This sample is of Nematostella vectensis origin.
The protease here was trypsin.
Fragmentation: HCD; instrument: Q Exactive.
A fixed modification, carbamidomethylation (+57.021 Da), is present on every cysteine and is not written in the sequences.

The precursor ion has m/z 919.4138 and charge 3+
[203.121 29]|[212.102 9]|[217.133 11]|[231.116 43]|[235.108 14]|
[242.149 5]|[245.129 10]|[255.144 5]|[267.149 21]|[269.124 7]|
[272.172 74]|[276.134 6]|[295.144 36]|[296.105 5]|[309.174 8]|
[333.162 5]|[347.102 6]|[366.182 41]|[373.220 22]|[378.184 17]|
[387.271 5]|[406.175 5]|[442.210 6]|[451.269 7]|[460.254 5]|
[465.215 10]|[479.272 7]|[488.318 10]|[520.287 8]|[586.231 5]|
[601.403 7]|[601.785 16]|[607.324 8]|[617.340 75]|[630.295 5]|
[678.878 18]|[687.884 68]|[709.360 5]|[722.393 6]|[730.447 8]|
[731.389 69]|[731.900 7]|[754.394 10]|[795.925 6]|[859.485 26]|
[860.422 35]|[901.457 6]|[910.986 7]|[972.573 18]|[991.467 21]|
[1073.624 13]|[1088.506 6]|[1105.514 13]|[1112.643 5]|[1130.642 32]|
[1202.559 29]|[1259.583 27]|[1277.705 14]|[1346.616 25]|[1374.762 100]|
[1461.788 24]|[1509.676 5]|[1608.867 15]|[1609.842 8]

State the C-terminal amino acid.
It is arginine (R).

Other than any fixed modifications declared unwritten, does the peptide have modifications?
No reportable modification.

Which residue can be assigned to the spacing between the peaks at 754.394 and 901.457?
gap=147.063; residue=phenylalanine (F); residue mass=147.068

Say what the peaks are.
272.172 is y2 +PR | 373.220 is y3 +T | 520.287 is y4 +F | 617.340 is y5 +P | 309.174 is y5^2+ | 731.389 is y6 +N | 860.422 is y7 +E | 991.467 is y8 +M | 1105.514 is y9 +N | 1202.559 is y10 +P | 601.785 is y10^2+ | 1259.583 is y11 +G | 630.295 is y11^2+ | 1346.616 is y12 +S | 1509.676 is y13 +Y | 295.144 is b2 +FF | 366.182 is b3 +A | 607.324 is b5 +IQ | 754.394 is b6 +F | 901.457 is b7 +F | 255.144 is y2-17 | 267.149 is a2 | 212.102 is internal PN | 217.133 is internal PF-28 | 242.149 is internal IQ | 245.129 is internal PF | 269.124 is internal GPN | 276.134 is internal QF | 347.102 is internal GEC | 460.254 is internal FAIQ | 586.231 is internal PNMEN

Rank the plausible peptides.
  FFAIQFFGECYSGPNMENPFTPR (prob. 99%)

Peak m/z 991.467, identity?
Identity of m/z 991.467: y8 - the last 8 residues (MENPFTPR), charge 1+.

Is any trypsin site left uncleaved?
Missed cleavages: none.

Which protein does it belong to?
Lysozyme (NEMVEDRAFT_v1g242983, A7S5E7), residues 113 to 135.